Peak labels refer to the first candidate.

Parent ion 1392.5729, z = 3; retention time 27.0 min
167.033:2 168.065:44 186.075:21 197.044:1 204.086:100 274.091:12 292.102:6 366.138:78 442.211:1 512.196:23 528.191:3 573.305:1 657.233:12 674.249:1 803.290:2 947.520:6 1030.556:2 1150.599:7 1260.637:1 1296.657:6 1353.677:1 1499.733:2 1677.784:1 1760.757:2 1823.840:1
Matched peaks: no assignments
First choice: no peptide assigned
Observed mass: 4174.697 Da

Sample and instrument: The proteins underwent trypsin digestion. Ion dissociation was performed by HCD.